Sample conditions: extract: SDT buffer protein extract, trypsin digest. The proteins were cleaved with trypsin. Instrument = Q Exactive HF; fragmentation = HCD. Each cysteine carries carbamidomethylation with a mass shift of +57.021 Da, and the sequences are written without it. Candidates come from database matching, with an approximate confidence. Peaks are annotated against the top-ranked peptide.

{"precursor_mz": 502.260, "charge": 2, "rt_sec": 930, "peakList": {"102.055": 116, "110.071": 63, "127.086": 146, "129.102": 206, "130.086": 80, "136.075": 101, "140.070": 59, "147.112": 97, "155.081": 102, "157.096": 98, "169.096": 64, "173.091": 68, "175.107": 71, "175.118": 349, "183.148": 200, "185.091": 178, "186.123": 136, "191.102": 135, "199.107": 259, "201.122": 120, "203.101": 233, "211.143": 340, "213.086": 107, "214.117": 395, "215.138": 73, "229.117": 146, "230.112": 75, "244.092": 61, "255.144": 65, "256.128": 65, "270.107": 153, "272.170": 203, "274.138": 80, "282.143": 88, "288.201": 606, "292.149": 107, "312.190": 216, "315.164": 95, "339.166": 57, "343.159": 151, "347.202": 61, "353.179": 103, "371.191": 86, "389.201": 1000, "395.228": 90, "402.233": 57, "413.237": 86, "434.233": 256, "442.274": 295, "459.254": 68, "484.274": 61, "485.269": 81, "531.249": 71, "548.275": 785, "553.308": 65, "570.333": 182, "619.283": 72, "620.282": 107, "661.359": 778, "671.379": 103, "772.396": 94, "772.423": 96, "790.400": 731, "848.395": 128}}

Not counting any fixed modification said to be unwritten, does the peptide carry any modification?
Modifications to report: none.

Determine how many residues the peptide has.
10 residues long.

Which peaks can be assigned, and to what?
ion	m/z
y1	175.118
y3	347.202
y4	434.233
y5	548.275
y6	661.359
y7	790.400
b3	214.117
b4	343.159
y5-NH3	531.249
y7-H2O	772.396
a3	186.123
a4	315.164
imm. E	102.055

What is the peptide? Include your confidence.
- GGVELNSTAR, probability 0.99

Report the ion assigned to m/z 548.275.
The peak at m/z 548.275 comes from y5, that is, the last 5 residues (NSTAR), charge 1+.